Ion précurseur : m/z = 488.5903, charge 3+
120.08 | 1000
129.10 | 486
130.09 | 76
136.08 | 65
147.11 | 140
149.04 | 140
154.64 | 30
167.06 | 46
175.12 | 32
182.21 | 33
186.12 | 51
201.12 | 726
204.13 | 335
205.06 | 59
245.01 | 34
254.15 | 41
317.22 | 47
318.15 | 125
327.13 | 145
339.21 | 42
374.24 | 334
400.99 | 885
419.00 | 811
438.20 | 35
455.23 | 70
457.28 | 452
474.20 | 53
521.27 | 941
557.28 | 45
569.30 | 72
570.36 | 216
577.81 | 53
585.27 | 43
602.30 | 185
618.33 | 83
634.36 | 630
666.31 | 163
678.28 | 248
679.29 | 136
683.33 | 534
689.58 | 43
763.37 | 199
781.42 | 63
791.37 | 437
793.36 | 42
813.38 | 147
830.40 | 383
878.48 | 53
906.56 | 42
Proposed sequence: DIKPDNFLM(ox)GLGK [confident, 99%]
Mods: oxidation on M9
Chemical formula: C65H106N16O20S
Error: +0.0 ppm
Matched intensity: 67%
Cleavages seen: 9 of 12
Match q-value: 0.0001
Precursor neutral mass: 1462.749 Da
Fragment assignments: 120.08 is imm(F); 129.10 is y_1-18; 130.09 is y_1-17; 147.11 is y_1; 186.12 is y_2-18; 201.12 is a_2; 204.13 is y_2; 205.06 is int. M(ox)G; 317.22 is y_3; 318.15 is int. LM(ox)G; 327.13 is int. PDN; 339.21 is b_3-18; 374.24 is y_4; 455.23 is int. KPDN; 457.28 is y_5-64; 474.20 is int. PDNF; 521.27 is y_5; 569.30 is b_5; 570.36 is y_6-64; 618.33 is y_11^2; 634.36 is y_6; 666.31 is b_6-17; 683.33 is b_6; 781.42 is y_7; 813.38 is b_7-17; 830.40 is b_7

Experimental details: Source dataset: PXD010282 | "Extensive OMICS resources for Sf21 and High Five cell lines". The study's record names Spodoptera frugiperda and Trichoplusia ni. Sample details: strain: High Five; material: cells; extract: tryptic peptides, high pH reversed-phase prefractionated; method: MaxQuant Andromeda peak list, HCD FTMS. The peptides result from digestion with trypsin. Processing: isotope clusters collapsed and converted to charge 1; other peaks left as measured.